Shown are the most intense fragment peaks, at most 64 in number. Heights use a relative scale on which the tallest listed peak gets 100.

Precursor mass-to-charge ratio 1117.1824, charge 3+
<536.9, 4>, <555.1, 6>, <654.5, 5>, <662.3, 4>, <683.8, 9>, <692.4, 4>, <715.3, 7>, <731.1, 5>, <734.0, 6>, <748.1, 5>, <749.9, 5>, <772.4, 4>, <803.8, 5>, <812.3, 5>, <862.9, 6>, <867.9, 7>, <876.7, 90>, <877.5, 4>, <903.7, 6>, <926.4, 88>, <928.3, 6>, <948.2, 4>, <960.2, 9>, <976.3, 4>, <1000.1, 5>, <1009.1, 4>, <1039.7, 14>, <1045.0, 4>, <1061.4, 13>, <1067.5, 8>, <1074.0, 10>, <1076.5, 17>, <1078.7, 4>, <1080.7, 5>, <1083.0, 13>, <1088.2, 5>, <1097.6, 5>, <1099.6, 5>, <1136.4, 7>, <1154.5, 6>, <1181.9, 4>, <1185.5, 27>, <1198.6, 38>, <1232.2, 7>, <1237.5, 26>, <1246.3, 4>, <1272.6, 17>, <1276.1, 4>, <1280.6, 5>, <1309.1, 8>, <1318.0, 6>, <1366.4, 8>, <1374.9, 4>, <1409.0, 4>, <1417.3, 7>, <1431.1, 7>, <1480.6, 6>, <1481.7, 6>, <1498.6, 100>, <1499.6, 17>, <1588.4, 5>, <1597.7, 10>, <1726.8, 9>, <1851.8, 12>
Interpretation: (+229.16)-SSEEVDGQHPAQEEVPESPQTSGPEAENR
Probability correct: 99%
Close rivals: none
Mods: a TMT 6/10/11-plex tag on the N-terminus
Calculated mass: 3348.5181 Da
Bonds covered: 16 of 28
Source protein: CapZ-interacting protein (RCSD1, Q6JBY9)
Protein's organism: Homo sapiens
Observed mass: 3348.525 Da
Interpreted peaks: y14 1498.6, b14^2+ 876.7, b15^2+ 926.4, b9 1198.6, y11 1185.5, y20^2+ 1076.5, y14 M+1 1499.6, y12 1272.6, b17^2+ 1039.7, b18^2+ 1083.0, b8 1061.4, b15 1851.8, y15 1597.7, b18-H2O^2+ 1074.0, b11^2+ 683.8, y9 960.2, y16 1726.8, b11 or b24^2+ 1366.4, b23-H2O^2+ 1309.1, y6 715.3, b25^2+ 1431.1, b14-H2O^2+ 867.9, y14-H2O 1480.6, y14-H2O M+1 1481.7, b23^2+ 1318.0, y17^2+ 928.3, b22-H2O^2+ 1280.6, b28^2+ 1588.4, y14^2+ 749.9, y7 772.4, b4 662.3, b21^2+ 1246.3

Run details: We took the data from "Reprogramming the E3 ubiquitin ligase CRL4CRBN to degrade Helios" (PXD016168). Biological source: Homo sapiens. Recorded for this sample: run type: fraction series; strain: Jurkat; material: cells; health: T-cell acute lymphoblastic leukemia cell line; time: 4 hours; tmt channels: vehicle (DMSO) x3, ALV1 1 µM, ALV2 1 µM; fraction: 7. Cleaved with trypsin. Setup: Orbitrap Fusion Lumos, CID. Low-resolution MS/MS; allow 0.5 m/z on fragment masses.